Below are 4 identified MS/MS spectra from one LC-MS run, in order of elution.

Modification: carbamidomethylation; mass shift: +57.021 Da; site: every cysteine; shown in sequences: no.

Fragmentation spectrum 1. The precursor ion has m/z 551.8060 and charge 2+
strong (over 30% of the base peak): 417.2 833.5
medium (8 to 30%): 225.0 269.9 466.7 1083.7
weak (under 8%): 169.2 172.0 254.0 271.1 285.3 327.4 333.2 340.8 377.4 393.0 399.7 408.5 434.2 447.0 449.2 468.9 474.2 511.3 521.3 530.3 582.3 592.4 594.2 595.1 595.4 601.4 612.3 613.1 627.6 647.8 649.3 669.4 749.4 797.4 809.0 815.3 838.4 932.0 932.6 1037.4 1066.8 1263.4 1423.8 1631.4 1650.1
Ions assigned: 333.2 = y3+, 434.2 = y4+, 521.3 = y5+, 592.4 = y6+, 833.5 = y9+, 417.2 = y9++, 932.6 = y10+, 466.7 = y10++, 269.9 = b3+, 511.3 = b6+, 582.3 = b7+, 669.4 = b8+, 815.3 = y9-H2O+
Call: AVVPSGASTGTR
Conf.: 0.99
Alternatives: none found
Chemical formula: C45H79N15O17
Calculated monoisotopic mass: 1101.5778 Da
Precursor error: +17.8 ppm
Matched intensity: 67%
Order not shown by the fragments: A1-V2, P4-G6, G10-R12

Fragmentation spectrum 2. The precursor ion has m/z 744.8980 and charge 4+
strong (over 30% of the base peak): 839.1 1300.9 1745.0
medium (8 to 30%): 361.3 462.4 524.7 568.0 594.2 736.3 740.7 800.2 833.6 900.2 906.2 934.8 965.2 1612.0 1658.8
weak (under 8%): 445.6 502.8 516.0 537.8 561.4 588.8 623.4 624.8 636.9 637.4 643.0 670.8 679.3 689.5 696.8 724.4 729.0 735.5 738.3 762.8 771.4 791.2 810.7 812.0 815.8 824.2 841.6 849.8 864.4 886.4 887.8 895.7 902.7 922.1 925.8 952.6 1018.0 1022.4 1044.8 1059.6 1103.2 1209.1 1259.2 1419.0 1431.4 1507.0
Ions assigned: 361.3 = y3+, 462.4 = y4+, 561.4 = y5+, 689.5 = y6+, 524.7 = y9++, 810.7 = y14++, 839.1 = y15++, 895.7 = y16++, 594.2 = b10++, 1300.9 = b11+, 736.3 = b13++, 965.2 = b17++, 906.2 = b24+++, 1658.8 = y15-H2O+, 900.2 = b24-H2O+++, 800.2 = b14++ or b21-H2O+++, 740.7 = prec-H2O++++
Call: YKELQDIIAILGIEELSDEDKVTVSR
Conf.: 0.99
Alternatives: none found
Chemical formula: C131H218N32O46
Calculated monoisotopic mass: 2975.5703 Da
Precursor error: -2.5 ppm
Matched intensity: 53%
Order not shown by the fragments: Y1-I10, E14-S17, D18-D20, S25-R26

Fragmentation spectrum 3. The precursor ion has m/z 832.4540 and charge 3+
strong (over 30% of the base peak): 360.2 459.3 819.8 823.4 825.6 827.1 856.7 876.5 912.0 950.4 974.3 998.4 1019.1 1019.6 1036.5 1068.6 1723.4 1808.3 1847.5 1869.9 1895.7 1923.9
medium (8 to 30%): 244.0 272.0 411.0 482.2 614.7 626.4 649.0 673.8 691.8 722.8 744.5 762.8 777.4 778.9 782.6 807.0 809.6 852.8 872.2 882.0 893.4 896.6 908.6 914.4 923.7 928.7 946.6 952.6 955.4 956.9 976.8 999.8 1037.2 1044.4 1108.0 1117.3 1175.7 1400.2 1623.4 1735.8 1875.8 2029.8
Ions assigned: 360.2 = y3+, 459.3 = y4+, 744.5 = y7+, 928.7 = y9+, 722.8 = y14++, 1869.9 = y18+, 626.4 = b6+, 923.7 = b9+, 691.8 = b13++, 819.8 = b16++, 876.5 = b17++, 912.0 = b18++, 1923.9 = b19+, 1019.1 = b20++, 1068.6 = b21++, 244.0 = y2-NH3+
Call: MGKPLVIIAEDVDGEALATLVVNK
Conf.: 0.99
Alternatives: none found
Chemical formula: C111H191N27O35S
Calculated monoisotopic mass: 2494.3717 Da
Precursor error: -12.6 ppm
Matched intensity: 31%
Order not shown by the fragments: M1-V6, I7-A9, D11-D13, G14-E15, V22-K24

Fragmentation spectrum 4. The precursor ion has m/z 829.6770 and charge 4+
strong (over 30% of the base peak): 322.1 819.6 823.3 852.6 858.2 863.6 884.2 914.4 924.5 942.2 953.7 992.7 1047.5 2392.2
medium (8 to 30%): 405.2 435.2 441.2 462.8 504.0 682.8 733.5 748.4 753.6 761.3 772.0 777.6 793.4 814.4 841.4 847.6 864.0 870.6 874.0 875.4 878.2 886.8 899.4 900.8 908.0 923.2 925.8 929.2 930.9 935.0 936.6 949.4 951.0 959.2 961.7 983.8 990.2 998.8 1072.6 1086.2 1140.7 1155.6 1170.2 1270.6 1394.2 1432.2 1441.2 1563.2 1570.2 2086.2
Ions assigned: 322.1 = y2+, 435.2 = y3+, 777.6 = y6+, 924.5 = y7+, 462.8 = y7++, 682.8 = y11++, 864.0 = y21+++, 959.2 = y24+++, 819.6 = b15++, 884.2 = b16++, 2392.2 = b22+, 1270.6 = b23++, 1441.2 = b26++, 1072.6 = b11-H2O+, 1432.2 = b26-H2O++, 899.4 = a10+
Call: VALSALTAAEYFRDEEGQDVLIFIDNIFR
Conf.: 0.90
Alternatives: none found
Chemical formula: C151H231N37O47
Calculated monoisotopic mass: 3314.6823 Da
Precursor error: -1.0 ppm
Matched intensity: 30%
Order not shown by the fragments: V1-A5, L6-A8, A9-E15, G17-Q18, D19-I22, I24-N26, F28-R29

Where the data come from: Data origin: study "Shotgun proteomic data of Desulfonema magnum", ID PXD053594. The sample material stems from Desulfonema magnum str. Montpellier. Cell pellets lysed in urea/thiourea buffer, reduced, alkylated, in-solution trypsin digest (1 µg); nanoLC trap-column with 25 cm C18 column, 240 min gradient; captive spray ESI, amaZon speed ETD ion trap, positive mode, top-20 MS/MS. Sample details: material: cells; medium: succinate; extract: whole-cell lysate, in-solution tryptic digest (shotgun). Protease: trypsin. The instrument was Bruker Daltonics amaZon series. MS2 resolution: low (0.5 m/z tolerance).